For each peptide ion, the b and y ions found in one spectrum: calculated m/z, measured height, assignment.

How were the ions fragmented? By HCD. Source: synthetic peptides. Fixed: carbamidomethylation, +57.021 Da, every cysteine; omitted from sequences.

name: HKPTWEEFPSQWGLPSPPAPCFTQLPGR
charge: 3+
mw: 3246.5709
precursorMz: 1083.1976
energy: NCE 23
mzs: [175.119, 266.161, 329.193, 442.277, 538.271, 570.336, 576.777, 622.316, 670.843, 684.323, 714.359, 762.885, 777.362, 779.383, 805.873, 818.452, 819.427, 847.938, 862.415, 908.426, 910.941, 940.977, 954.457, 978.483, 1002.984, 1051.510, 1055.495, 1075.535, 1087.029, 1097.049, 1146.572, 1152.547, 1170.583, 1215.570, 1239.579, 1243.625, 1289.105, 1339.628, 1340.678, 1367.638, 1403.658, 1427.710, 1460.200, 1491.716, 1524.763, 1553.717, 1610.739, 1637.847, 1694.868, 1723.823, 1880.948, 1907.907]
intensities: [6, 43, 163, 29, 55, 16, 9, 14, 1000, 40, 25, 403, 56, 16, 221, 15, 46, 17, 476, 34, 34, 39, 130, 6, 17, 12, 95, 166, 70, 43, 18, 8, 16, 6, 7, 99, 10, 8, 210, 36, 14, 48, 41, 8, 391, 25, 12, 10, 30, 173, 6, 32]
annotation: ["y1", "b2", "y3", "y4", "y9++", "y5", "b9++", "y11++", "y12++", "b11++", "y13++", "y14++", "b12++", "b6", "b13++", "y7", "y15++", "y16++", "b14++", "b7", "b15++", "y17++", "b16++", "y8", "b17++", "b18++", "b8", "y9", "b19++", "y20++", "y10", "b9", "y21++", "b21++", "b10", "y11", "b22++", "b23++", "y12", "b11", "b24++", "y13", "b25++", "y26++", "y14", "b12", "b13", "y15", "y16", "b14", "y17", "b16"]

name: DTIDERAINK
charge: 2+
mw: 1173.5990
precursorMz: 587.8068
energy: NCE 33
mzs: [147.113, 217.082, 261.156, 301.193, 330.166, 365.672, 365.714, 374.240, 401.190, 423.227, 445.193, 445.277, 457.733, 479.769, 530.293, 574.235, 601.378, 730.421, 801.374, 845.448, 914.458, 958.532, 1028.501, 1059.579]
intensities: [263, 406, 407, 7, 28, 14, 172, 37, 28, 59, 48, 41, 6, 274, 263, 8, 120, 403, 273, 1000, 416, 441, 286, 12]
annotation: ["y1", "b2", "y2", "y5++", "b3", "b6++", "y6++", "y3", "b7++", "y7++", "b4", "y4", "b8++", "y8++", "y9++", "b5", "y5", "y6", "b7", "y7", "b8", "y8", "b9", "y9"]

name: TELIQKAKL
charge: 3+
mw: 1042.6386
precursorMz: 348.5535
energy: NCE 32
mzs: [132.102, 231.098, 260.197, 294.197, 331.234, 344.182, 350.739, 407.281, 459.329, 587.388, 700.472]
intensities: [302, 920, 712, 81, 610, 278, 248, 67, 792, 1000, 706]
annotation: ["y1", "b2", "y2", "y5++", "y3", "b3", "y6++", "y7++", "y4", "y5", "y6"]